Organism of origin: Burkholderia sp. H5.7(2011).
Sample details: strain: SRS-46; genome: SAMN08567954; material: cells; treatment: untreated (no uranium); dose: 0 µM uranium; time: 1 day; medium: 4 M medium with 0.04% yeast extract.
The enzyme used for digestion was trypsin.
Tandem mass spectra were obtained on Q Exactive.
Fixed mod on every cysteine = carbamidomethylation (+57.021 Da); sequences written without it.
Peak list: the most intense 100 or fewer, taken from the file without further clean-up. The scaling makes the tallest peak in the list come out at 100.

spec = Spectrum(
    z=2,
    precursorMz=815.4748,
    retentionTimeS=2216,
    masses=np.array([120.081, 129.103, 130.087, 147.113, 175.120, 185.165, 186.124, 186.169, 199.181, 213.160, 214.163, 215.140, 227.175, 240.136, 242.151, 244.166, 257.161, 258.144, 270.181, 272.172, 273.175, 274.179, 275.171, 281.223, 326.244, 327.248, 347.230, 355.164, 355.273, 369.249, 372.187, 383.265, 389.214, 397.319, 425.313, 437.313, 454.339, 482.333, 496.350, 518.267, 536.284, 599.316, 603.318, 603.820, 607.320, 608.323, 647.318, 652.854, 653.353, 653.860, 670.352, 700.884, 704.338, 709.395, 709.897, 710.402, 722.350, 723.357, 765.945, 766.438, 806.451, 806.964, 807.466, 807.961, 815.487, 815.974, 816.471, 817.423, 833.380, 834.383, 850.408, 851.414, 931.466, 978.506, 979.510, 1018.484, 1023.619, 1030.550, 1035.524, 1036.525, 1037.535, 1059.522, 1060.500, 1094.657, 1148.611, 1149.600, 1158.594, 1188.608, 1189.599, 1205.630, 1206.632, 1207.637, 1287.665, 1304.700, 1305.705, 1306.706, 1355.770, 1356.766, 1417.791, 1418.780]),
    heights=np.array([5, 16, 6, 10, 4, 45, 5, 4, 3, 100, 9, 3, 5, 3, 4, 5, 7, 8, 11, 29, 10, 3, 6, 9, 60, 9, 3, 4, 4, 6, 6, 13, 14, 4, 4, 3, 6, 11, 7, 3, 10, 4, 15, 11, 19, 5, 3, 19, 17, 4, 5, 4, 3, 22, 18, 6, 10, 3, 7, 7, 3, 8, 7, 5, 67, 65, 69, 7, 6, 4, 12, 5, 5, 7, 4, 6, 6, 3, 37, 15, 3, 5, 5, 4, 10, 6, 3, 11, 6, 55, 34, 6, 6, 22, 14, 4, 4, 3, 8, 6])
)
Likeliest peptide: VLLVGLGKQDAFNQK
ID confidence: near certain, 99%
Other possibilities: nothing close
Mass error: +6.2 ppm
Bonds covered: 14 of 14
Measured neutral mass: 1628.935 Da
Annotation: b2 213.16; b3 326.24; y11 1205.63; a2 185.17; y9 1035.52; y11+i 1206.63; y13^2 709.40; y12 1304.70; y5 607.32; y12^2 652.85; y13^2+i 709.90; y12^2+i 653.35; y1-18 129.10; y9+i 1036.53; y11^2 603.32; y12+i 1305.71; y3 389.21; int. LLVG 383.27; y7 850.41; int. LVG 270.18; y11-17 1188.61; y11^2+i 603.82; b5 482.33; y4 536.28; y10 1148.61; y1 147.11; y6 722.35; b3+i 327.25; b2+i 214.16; y2-17 258.14; parent-17^2 806.96; y13 1417.79; y8 978.51; parent-17^2+i 807.47; y2-18 257.16; y14^2 765.95; a5 454.34; y11+2i 1207.64; y1-17 130.09; y2 275.17; y3-17 372.19; y13^2+2i 710.40; y7-17 833.38; y12-17 1287.67; b10 1023.62; y7+i 851.41; int. LL 227.18; y5+i 608.32; int. GK 186.12; immonium F 120.08; parent-17^2+2i 807.96; b11 1094.66; y8+i 979.51; a4 397.32; a2+i 186.17; b13 1355.77; b4 425.31; y7-17+i 834.38; y13-17^2 700.88; y12^2+2i 653.86; y12+2i 1306.71; y9^2 518.27; y9+2i 1037.54; int. LL-28 199.18; y6-18 704.34; y6+i 723.36; b13+i 1356.77